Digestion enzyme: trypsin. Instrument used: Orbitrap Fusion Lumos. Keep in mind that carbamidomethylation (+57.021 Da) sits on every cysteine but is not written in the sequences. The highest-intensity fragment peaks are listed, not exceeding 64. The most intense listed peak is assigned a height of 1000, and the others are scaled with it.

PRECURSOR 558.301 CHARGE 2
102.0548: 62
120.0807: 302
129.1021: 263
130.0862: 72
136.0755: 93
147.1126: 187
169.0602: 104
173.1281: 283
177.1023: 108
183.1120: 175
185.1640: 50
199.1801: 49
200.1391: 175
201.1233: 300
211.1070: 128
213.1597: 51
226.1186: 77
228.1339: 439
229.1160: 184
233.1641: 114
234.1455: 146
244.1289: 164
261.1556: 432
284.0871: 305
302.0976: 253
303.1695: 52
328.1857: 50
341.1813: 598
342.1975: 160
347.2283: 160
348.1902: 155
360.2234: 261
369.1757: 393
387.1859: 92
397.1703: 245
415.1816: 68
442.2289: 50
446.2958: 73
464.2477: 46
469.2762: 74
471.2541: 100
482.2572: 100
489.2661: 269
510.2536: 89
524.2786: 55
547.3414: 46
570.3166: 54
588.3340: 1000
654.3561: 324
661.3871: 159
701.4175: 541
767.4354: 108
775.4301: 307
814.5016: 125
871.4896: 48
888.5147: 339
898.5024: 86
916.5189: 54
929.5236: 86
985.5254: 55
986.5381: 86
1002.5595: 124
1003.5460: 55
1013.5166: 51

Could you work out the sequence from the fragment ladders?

With m/z 558.301 and charge 2+, the precursor has a neutral mass of 1114.587 Da.

Series: y; read from: C-terminus; start: water plus a proton (19.018):
y1 147.1126: +128.0948 = K
y2 261.1556: +114.0430 = N
y3 360.2234: +99.0678 = V
y4 489.2661: +129.0427 = E
y5 588.3340: +99.0679 = V
y6 701.4175: +113.0835 = L/I
y7 814.5016: +113.0841 = L/I
y8 929.5236: +115.0220 = D
Taking the last y ion from MH+ leaves 186.07 = a gap that could be W, or A + D, or E + G

The b series is read from the N-terminus and starts from a proton (1.007):
b? 302.0976: +301.0903 = a gap that could be D + W
b? 415.1816: +113.0840 = L/I

Putting the steps together: (186.07 Da)DLLVEVNK. This is not a full sequence. Mass does not tell L from I, so L stands for either.

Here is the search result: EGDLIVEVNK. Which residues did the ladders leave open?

The gap of 186.07 is EG, calculated 186.064.
Whole peptide: calculated 1114.587 Da, measured 1114.587.

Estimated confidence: 99%
Marked peaks:
  102.0548 a1
  129.1021 y1-H2O
  130.0862 y1-NH3
  147.1126 y1
  169.0602 b2-H2O
  185.1640 int. IV-CO
  201.1233 int. DL-CO
  213.1597 int. IV
  229.1160 int. DL
  244.1289 y2-NH3
  261.1556 y2
  284.0871 b3-H2O
  302.0976 b3
  328.1857 int. VEV
  360.2234 y3
  387.1859 a4
  397.1703 b4-H2O
  415.1816 b4
  442.2289 int. VEVN
  471.2541 y4-H2O
  489.2661 y4
  510.2536 b5-H2O
  588.3340 y5
  701.4175 y6
  814.5016 y7
  929.5236 y8